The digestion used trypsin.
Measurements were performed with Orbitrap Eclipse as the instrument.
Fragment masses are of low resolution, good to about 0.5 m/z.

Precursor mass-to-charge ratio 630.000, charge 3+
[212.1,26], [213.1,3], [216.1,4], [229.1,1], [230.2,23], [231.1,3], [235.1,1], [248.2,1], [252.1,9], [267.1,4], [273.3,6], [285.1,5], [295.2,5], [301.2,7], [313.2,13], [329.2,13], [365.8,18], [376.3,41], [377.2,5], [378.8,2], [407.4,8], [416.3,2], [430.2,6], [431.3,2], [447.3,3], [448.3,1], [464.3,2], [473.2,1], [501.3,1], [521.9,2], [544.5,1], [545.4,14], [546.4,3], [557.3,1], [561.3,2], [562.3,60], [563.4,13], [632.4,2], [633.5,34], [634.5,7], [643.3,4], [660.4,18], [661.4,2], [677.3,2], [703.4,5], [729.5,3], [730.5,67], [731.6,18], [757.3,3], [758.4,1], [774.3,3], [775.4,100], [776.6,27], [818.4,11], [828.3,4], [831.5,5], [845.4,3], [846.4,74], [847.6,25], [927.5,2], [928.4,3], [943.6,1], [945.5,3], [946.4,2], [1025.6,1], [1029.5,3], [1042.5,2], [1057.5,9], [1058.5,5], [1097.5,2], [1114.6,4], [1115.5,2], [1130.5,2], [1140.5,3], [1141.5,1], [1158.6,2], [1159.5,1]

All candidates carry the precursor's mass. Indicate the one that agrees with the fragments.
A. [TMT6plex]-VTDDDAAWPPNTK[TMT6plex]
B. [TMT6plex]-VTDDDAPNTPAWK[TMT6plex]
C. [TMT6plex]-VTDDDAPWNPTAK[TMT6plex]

It's B: [TMT6plex]-VTDDDAPNTPAWK[TMT6plex].

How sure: confident, 99%
Assigned peaks:
775.4 → b5
846.4 → b6
730.5 → y4
562.3 → y2
376.3 → y1
633.5 → y3
847.6 → b6 isotope
365.8 → y4++
731.6 → y4 isotope
660.4 → b4
545.4 → b3
563.4 → y2 isotope
329.2 → b1
818.4 → a6
1057.5 → b8
634.5 → y3 isotope
301.2 → a1
430.2 → b2
377.2 → y1 isotope
1058.5 → b8 isotope
831.5 → y5
546.4 → b3 isotope
1140.5 → b9-H2O
945.5 → y6
661.4 → b4 isotope
1158.6 → b9
431.3 → b2 isotope
416.3 → y5++
946.4 → y6 isotope
1159.5 → b9 isotope
1141.5 → b9-H2O isotope